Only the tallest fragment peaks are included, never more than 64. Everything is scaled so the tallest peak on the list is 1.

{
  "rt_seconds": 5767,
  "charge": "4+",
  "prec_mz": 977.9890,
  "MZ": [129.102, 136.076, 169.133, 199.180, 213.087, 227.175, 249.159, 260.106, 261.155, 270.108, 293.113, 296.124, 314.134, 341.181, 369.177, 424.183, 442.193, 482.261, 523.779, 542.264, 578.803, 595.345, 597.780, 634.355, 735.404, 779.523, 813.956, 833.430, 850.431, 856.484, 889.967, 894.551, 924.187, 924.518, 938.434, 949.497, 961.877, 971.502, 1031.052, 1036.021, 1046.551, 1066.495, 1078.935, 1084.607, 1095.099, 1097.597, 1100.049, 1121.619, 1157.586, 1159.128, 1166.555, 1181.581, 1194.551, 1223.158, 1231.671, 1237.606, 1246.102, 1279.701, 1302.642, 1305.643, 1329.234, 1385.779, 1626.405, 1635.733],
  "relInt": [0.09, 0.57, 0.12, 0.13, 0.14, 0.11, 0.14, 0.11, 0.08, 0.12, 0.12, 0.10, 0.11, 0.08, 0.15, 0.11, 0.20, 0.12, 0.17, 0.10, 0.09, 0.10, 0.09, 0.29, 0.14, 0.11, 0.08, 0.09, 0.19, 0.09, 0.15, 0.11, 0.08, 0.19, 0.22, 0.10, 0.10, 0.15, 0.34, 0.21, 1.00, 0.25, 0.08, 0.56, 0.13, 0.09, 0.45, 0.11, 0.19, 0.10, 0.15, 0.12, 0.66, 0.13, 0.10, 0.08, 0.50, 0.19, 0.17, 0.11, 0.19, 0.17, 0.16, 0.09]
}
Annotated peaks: 261.155 y2 +NK | 634.355 y5 +PLY | 735.404 y6 +T | 850.431 y7 +D | 949.497 y8 +V | 1046.551 y9 +P | 523.779 y9++ | 1305.643 y11 +MQ | 227.175 b2 +LI | 1097.597 b9 | 833.430 b14++ | 889.967 b15++ +L | 971.502 b16++ +Y | 1036.021 b17++ +E | 1100.049 b18++ +Q | 1181.581 b19++ +Y | 1246.102 b20++ +E | 1302.642 b21++ +L | 129.102 y1-H2O | 1157.586 y10-NH3 | 578.803 y10-H2O++ | 199.180 a2 | 260.106 internal-MQ | 293.113 internal-YE | 296.124 internal-DTP-H2O | 314.134 internal-DTP | 136.076 imm Y
Assignment: LIVDEENRKPVEENLYEQYELMQPVDTPLYNK
Est. probability: 99%
Mods: none; Chemical formula: C174H270N42O58S; Theoretical neutral mass: 3907.9190 Da; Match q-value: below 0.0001; Organism: Trichoplusia ni; Precursor neutral mass: 3907.927 Da; Order taken from the database: V3-K9, P10-N14, M22-Q23, P28-Y30, N31-K32

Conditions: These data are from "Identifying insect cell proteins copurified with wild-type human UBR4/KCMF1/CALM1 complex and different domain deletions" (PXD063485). Source organism: Trichoplusia ni. Experimental condition: strain: High Five cells; material: purified recombinant human UBR4/KCMF1/CALM1 complex with copurified insect proteins; extract: HisTrap affinity and size-exclusion purification. enzyme=trypsin. The instrument in this experiment was Orbitrap Exploris 480; ions were fragmented by HCD.